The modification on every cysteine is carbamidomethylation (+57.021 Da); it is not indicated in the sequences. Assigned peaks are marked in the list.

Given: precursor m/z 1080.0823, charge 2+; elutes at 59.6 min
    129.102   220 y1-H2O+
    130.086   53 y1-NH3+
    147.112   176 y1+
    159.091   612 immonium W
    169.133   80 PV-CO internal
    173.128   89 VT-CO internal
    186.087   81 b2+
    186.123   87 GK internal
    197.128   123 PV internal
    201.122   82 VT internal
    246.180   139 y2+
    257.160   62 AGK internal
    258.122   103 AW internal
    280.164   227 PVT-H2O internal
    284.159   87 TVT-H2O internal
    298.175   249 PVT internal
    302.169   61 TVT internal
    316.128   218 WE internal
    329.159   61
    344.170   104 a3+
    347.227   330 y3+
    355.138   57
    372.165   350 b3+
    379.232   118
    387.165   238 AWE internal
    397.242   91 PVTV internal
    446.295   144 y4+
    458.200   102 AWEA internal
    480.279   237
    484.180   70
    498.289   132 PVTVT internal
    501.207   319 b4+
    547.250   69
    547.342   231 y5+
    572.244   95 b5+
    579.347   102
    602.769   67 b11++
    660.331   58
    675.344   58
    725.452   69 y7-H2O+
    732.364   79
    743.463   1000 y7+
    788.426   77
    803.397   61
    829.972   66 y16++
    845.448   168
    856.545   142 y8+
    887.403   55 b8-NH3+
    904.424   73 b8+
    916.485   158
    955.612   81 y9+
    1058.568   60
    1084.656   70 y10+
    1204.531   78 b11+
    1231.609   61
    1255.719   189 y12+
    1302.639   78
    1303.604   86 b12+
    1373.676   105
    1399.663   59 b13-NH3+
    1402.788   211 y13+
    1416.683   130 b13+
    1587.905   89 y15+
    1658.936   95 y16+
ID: (+43.01)-AAWEAGKFGNEVIPVTVTVK
Reliability: 99%
Formula: C99H155N25O29 | Theoretical neutral mass: 2158.1423 Da | Share of listed intensity explained: 82% | Backbone bonds with an ion: 15 of 19 | Protein match: Acetyl-CoA acetyltransferase, mitochondrial (ACAT1, P24752) | Position in protein: 224-243 | Precursor neutral mass: 2158.150 Da | Stretches of unproven order: A1-A2, G6-K7, G9-N10, P14-V15

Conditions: Source organism: Homo sapiens. Sample conditions: clinical group: histologically normal; time: fetal; material: heart; extract: basic reversed-phase peptide fractionation; method: basic reversed-phase fractionation, LTQ Orbitrap Elite; fraction: 28. Digestion enzyme: trypsin. Ions fragmented via HCD.